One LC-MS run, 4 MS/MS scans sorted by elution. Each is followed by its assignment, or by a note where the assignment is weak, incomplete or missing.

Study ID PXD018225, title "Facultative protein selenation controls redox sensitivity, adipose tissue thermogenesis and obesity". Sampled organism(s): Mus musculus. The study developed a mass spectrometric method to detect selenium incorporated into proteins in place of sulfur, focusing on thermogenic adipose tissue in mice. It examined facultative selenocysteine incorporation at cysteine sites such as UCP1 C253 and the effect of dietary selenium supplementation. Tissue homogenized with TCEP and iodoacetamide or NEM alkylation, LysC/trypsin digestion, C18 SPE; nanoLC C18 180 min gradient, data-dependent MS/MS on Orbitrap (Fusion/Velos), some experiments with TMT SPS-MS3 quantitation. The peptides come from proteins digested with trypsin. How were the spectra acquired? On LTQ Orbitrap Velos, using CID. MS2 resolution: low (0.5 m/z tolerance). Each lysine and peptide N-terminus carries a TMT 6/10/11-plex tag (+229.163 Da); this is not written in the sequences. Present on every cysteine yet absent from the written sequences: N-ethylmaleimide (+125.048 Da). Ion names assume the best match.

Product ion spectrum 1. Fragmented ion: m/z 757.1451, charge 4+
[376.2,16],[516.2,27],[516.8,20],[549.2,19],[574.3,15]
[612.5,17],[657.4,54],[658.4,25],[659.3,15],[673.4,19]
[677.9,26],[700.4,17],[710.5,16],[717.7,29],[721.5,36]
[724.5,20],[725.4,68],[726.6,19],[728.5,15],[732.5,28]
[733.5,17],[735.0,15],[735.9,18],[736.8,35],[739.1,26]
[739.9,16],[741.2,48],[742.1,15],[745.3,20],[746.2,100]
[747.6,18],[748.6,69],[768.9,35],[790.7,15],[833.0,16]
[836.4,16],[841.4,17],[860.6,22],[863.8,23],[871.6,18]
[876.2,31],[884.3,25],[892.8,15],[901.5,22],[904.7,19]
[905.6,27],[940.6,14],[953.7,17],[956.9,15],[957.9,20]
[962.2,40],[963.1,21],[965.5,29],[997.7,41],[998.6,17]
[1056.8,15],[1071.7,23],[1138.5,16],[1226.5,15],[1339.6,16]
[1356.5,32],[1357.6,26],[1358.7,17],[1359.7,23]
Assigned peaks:
y_1 +K	376.2
y_9 2+	612.5
y_12 2+ +AQL	768.9
y_14 2+ +SQ	876.2
y_15 2+ +G	904.7
y_16 2+ +D	962.2
y_17 2+ +A	997.7
b_4	657.4
b_12 2+	745.3
b_15 2+ +AQL	901.5
b_4 iso1	658.4
Assignment: ENALVQM(ox)ADGSQAQLAMSHLNGHK at M+1
How sure: medium
Other contenders: ENALVQM(ox)ADGSQAQLAMSHLN(deam)GHK - very low
Deamidation and a 13C precursor both add about 1 Da.
Organism: Mus musculus

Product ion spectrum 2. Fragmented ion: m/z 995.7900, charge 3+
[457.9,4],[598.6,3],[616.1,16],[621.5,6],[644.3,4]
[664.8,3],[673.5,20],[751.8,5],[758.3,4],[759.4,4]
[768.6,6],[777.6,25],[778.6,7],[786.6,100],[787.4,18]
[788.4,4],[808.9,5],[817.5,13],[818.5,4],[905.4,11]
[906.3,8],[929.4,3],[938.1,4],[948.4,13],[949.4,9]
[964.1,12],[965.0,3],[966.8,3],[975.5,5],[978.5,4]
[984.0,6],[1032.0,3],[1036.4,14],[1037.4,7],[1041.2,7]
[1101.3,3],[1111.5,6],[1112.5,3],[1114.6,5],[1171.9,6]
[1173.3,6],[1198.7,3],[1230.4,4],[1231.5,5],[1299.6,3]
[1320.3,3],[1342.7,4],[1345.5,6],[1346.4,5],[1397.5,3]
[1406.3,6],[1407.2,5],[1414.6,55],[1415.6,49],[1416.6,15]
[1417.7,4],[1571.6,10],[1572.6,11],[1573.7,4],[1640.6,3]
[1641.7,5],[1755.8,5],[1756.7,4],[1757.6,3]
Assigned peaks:
y_4	644.3
y_5 +N	758.3
y_6 +F	905.4
y_7 +M	1036.4
y_9 +GH	1230.4
y_9 2+	616.1
y_10 +N(deam)	1345.5
y_10 2+	673.5
y_12 +PE	1571.6
y_12 2+	786.6
b_5	817.5
b_6 +M	948.4
b_7 +Y	1111.5
b_9 +ST	1299.6
b_10 +D	1414.6
b_12 +PE	1640.6
b_13 +N(deam)	1755.8
b_15 2+ +GH	975.5
b_17 2+ +MF	1114.6
y_12-H2O 2+ or y_12-NH3 2+	777.6
b_5 iso1	818.5
y_6 iso1	906.3
b_6 iso1	949.4
y_7 iso1	1037.4
b_7 iso1	1112.5
y_10 iso1	1346.4
b_10 iso1	1415.6
y_12 iso1	1572.6
b_13 iso1	1756.7
Assignment: VEYPVMYSTDPEN(deam)GHMFNCIQR
How sure: fairly high
Mods: deamidation on N13; Elemental formula: C128[13C]4H194N31[15N]O41S3; Backbone bonds with an ion: 11 of 21; Organism: Mus musculus; Stretches of unproven order: V1-V5, S8-T9, P11-E12, G14-H15, C19-R22

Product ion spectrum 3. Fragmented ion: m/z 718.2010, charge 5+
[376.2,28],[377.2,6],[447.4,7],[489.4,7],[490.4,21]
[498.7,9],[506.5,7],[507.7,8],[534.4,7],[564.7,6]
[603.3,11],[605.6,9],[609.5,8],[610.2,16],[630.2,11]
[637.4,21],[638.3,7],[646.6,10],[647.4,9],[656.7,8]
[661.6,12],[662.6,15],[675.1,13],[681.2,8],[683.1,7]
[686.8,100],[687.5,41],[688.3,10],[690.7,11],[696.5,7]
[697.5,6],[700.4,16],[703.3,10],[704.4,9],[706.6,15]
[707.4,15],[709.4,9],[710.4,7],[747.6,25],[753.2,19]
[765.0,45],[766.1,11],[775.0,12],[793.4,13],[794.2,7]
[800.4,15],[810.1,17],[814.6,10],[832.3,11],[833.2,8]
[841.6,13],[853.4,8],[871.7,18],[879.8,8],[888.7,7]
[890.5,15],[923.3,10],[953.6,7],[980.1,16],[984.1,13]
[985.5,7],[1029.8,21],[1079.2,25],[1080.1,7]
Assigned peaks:
y_1 +K	376.2
y_2 +N	490.4
y_3 +F	637.4
y_4 +Y	800.4
y_6 +GQ	985.5
y_11 2+	765.0
y_12 2+ +V	814.6
y_13 2+ +N	871.7
b_5 2+	507.7
b_8 2+ +PVI	662.6
b_10 2+ +GI	747.6
b_12 2+ +ST	841.6
b_13 2+ +Y	923.3
b_14 2+ +N	980.1
b_15 2+ +V	1029.8
b_16 2+ +V	1079.2
y_1 iso1	377.2
y_3 iso1	638.3
Assignment: NPTDKPVIGISTYNVVPFEAGQYFNK at M+1
How sure: high
Mods: only the fixed ones; Elemental formula: C158[13C]12H260N35[15N]3O46; Backbone bonds with an ion: 13 of 25; Organism: Mus musculus; Stretches of unproven order: N1-K5, P6-I8, G9-I10, S11-T12, P17-A20, G21-Q22

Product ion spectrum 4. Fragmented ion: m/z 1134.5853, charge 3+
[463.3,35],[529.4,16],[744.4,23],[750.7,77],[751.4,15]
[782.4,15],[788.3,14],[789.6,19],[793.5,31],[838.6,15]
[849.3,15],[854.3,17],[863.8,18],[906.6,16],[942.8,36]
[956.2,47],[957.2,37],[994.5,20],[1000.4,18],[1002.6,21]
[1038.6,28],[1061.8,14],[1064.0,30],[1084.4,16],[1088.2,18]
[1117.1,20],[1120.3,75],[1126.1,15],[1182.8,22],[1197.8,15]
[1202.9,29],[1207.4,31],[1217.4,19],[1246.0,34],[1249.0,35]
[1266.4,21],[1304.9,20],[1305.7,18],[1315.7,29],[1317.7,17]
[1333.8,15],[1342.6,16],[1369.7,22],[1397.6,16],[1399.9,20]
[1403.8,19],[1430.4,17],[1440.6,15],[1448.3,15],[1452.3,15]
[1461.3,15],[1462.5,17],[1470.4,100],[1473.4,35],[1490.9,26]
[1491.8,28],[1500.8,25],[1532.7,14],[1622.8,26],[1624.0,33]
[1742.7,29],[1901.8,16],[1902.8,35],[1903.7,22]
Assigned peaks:
y_2 +SK	463.3
y_6	793.5
y_7 +L	906.6
y_13	1490.9
y_24 2+	1399.9
y_25 2+ +F	1473.4
b_10	1500.8
b_20 2+	1249.0
b_22 2+ +LG	1333.8
b_25 2+ +GTD	1470.4
b_24-H2O 2+	1403.8
b_25-H2O 2+	1461.3
b_5 or y_15 2+	838.6
y_13 iso1	1491.8
Assignment: NIFSFYLN(deam)RDPEGQPGGELMLGGTDSK
How sure: very low
Other contenders: N(deam)IFSFYLNRDPEGQPGGELMLGGTDSK - very low; NIFSFYLNRDPEGQPGGELMLGGTDSK at M+1 - very low